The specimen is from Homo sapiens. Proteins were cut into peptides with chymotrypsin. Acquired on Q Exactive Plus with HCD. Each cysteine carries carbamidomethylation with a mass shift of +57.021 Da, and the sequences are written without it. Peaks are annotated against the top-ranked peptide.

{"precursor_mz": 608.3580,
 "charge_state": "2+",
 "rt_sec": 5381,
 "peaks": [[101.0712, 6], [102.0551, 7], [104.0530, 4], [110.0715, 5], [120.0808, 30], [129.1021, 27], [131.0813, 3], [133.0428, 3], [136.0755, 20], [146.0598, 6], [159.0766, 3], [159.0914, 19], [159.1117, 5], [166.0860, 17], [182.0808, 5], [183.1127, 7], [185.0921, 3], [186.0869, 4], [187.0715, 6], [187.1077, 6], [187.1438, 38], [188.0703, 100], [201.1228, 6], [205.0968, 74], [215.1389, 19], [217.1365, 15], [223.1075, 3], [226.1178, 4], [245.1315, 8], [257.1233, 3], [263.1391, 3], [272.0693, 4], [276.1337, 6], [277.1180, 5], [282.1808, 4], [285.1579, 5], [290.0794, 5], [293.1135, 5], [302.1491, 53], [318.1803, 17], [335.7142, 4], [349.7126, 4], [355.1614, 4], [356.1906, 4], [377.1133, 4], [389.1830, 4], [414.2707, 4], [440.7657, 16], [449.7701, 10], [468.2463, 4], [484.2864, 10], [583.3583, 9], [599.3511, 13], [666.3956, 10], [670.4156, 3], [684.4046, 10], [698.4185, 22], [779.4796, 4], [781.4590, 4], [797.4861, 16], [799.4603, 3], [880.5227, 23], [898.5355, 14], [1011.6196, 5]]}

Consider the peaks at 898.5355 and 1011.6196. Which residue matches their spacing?
The gap comes to 113.0841. The residue that fits is leucine or isoleucine (L/I), residue mass 113.0841.

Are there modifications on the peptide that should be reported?
No, nothing to report.

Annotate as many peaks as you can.
101.0712 → imm(Q)
159.0914 → imm(W)
187.1438 → a2
205.0968 → y1
215.1389 → b2
257.1233 → internal-AGQ
285.1579 → internal-GQV
318.1803 → y2
349.7126 → b7(2+)
356.1906 → internal-AGQV
414.2707 → b4
440.7657 → b9-H2O(2+)
449.7701 → b9(2+)
599.3511 → b6
698.4185 → b7
779.4796 → b8-H2O
797.4861 → b8
880.5227 → b9-H2O
898.5355 → b9
1011.6196 → b10

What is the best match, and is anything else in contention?
TLKAGQVVTIW - near certain, 99%

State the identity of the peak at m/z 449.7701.
m/z 449.7701 is b9(2+): the first 9 residues (TLKAGQVVT), charge 2+.

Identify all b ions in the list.
b2, b4, b6, b7, b8, b9 and b10.